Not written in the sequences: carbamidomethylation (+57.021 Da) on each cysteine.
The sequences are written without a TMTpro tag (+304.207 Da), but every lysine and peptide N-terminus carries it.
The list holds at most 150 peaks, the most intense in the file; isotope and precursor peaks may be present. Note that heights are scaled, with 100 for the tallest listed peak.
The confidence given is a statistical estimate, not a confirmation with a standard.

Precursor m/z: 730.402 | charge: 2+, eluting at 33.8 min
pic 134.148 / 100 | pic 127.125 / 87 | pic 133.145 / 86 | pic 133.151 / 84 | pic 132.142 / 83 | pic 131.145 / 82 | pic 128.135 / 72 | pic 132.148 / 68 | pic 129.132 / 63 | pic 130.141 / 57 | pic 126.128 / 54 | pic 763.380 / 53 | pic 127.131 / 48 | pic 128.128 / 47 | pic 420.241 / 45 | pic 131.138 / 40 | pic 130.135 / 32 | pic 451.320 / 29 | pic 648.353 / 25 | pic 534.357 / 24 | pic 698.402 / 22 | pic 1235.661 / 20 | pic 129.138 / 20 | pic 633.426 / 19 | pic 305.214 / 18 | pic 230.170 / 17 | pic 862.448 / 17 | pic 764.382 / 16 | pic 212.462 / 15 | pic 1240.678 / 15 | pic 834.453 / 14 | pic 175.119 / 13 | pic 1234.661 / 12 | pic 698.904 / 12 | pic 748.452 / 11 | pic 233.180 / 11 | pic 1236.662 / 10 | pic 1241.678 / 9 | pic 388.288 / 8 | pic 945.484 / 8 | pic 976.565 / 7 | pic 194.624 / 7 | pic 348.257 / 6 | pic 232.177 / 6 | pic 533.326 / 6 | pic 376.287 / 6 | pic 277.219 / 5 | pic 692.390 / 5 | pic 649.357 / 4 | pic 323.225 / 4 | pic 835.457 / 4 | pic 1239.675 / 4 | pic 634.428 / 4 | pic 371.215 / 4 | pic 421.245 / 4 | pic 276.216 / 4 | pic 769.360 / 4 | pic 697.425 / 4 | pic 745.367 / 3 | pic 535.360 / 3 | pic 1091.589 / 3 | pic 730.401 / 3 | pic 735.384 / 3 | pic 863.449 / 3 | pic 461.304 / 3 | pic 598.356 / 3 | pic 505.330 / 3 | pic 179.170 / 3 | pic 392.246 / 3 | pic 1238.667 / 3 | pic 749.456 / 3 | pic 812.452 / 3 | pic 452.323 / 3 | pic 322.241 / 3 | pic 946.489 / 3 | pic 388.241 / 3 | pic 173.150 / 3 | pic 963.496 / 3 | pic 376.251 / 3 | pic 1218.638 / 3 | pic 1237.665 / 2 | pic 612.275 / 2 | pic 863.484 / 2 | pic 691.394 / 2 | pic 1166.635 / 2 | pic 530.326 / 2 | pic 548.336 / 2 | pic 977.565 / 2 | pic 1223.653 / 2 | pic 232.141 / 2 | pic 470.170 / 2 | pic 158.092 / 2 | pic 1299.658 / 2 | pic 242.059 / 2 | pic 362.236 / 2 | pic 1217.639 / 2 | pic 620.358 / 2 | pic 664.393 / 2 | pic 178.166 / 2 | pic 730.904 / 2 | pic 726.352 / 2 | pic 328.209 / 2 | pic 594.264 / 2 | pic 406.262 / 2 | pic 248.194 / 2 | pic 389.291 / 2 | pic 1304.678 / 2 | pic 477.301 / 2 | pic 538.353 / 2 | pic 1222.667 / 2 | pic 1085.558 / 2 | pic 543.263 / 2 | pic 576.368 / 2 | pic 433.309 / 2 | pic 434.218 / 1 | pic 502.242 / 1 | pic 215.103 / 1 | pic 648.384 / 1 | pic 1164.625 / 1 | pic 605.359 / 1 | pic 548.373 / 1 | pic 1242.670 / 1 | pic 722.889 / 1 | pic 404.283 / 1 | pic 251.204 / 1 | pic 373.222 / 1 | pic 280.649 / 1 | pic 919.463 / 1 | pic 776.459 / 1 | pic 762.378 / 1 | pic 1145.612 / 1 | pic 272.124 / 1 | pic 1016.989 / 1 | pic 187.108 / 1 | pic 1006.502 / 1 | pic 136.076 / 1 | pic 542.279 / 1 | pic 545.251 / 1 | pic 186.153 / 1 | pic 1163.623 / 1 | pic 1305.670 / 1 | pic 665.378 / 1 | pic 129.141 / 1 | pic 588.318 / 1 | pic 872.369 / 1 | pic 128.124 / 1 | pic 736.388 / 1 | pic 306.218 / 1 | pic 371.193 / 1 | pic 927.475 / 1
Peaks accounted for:
m/z 126.128: tag reporter
m/z 127.125: tag reporter
m/z 127.131: tag reporter
m/z 128.124: tag reporter
m/z 128.128: tag reporter
m/z 128.135: tag reporter
m/z 129.132: tag reporter
m/z 129.138: tag reporter
m/z 129.141: tag reporter
m/z 130.135: tag reporter
m/z 130.141: tag reporter
m/z 131.138: tag reporter
m/z 131.145: tag reporter
m/z 132.142: tag reporter
m/z 132.148: tag reporter
m/z 133.145: tag reporter
m/z 133.151: tag reporter
m/z 134.148: tag reporter
m/z 305.214: tag ion
m/z 306.218: tag ion M+1
m/z 392.246: a1
m/z 420.241: b1
m/z 421.245: b1 M+1
m/z 433.309: y1-H2O
m/z 451.320: y1
m/z 452.323: y1 M+1
m/z 505.330: a2
m/z 533.326: b2
m/z 534.357: y2-CH4SO
m/z 535.360: y2-CH4SO M+1
m/z 598.356: y2
m/z 620.358: a3
m/z 633.426: y3-CH4SO
m/z 634.428: y3-CH4SO M+1
m/z 648.353: b3
m/z 649.357: b3 M+1
m/z 697.425: y3
m/z 698.402: precursor-CH4SO^2
m/z 698.904: precursor-CH4SO^2 M+1
m/z 730.401: precursor^2
m/z 730.904: precursor^2 M+1
m/z 735.384: a4
m/z 736.388: a4 M+1
m/z 745.367: b4-H2O
m/z 748.452: y4-CH4SO
m/z 749.456: y4-CH4SO M+1
m/z 763.380: b4
m/z 764.382: b4 M+1
m/z 812.452: y4
m/z 834.453: a5
m/z 835.457: a5 M+1
m/z 862.448: b5
m/z 863.449: b5 M+1
m/z 863.484: y5-CH4SO
m/z 927.475: y5
m/z 945.484: b6-CH4SO
m/z 946.489: b6-CH4SO M+1
m/z 976.565: y6-CH4SO
m/z 977.565: y6-CH4SO M+1
Matches:
  DLDDVM[Oxidation]K (99%)
Elemental formula: C50[13C]14H108N10[15N]4O21S; Explained intensity: 82%; Cleavages seen: 6 of 6

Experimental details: Species: Rattus norvegicus. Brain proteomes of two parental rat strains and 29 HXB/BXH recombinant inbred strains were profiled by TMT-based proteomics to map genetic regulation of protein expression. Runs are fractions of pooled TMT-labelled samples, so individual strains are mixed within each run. The sample: material: whole brain. Digestion enzyme: trypsin. Run on Orbitrap Fusion, fragmented with HCD.